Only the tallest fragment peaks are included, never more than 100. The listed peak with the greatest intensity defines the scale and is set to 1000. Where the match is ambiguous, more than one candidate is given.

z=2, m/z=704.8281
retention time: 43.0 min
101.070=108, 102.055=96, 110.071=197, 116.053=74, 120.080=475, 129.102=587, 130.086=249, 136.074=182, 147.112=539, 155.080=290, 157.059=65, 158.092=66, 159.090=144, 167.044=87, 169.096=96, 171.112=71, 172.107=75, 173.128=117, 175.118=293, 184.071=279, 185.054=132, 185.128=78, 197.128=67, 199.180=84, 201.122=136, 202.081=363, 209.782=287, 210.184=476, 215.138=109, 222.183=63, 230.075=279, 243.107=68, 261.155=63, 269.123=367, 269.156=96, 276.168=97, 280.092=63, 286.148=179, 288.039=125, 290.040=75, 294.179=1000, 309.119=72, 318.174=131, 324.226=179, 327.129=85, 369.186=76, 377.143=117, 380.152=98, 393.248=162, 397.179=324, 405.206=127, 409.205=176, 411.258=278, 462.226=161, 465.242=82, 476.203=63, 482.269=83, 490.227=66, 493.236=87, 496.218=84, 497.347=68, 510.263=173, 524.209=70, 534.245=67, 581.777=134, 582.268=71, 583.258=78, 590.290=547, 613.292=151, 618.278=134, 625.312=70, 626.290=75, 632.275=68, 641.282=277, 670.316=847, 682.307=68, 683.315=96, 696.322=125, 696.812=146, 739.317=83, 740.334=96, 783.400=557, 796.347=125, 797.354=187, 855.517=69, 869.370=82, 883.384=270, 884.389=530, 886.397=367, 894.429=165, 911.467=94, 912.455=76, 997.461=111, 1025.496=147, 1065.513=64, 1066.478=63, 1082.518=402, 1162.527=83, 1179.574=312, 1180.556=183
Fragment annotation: immonium Q at 101.070 | immonium F at 120.080 | y1-H2O at 129.102 | y1-NH3 at 130.086 | y1 at 147.112 | a2 at 202.081 | b2 at 230.075 | internal PGN at 269.123 | y2-H2O at 276.168 | y2 at 294.179 | b3-H2O at 309.119 | b3 at 327.129 | internal GGFD at 377.143 | internal PGNQ at 397.179 | y3 at 409.205 | internal PGNQL at 510.263 | y11-NH3++ at 581.777 | y11++ at 590.290 | y5 at 613.292 | y6 at 670.316 | y7 at 783.400 | b8 at 796.347 | y8-NH3 at 894.429 | y8 at 911.467 | y9 at 1025.496 | y10 at 1082.518 | y11 at 1179.574
Candidates: {"NDPGNQLGGFDFK": "99%"}
Elemental formula: C62H89N17O21
Calculated monoisotopic mass: 1407.6419 Da
Precursor mass error: -0.2 ppm
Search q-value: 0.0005
Observed mass: 1407.642 Da

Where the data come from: Protein cleavage by trypsin. Run on Q Exactive HF-X.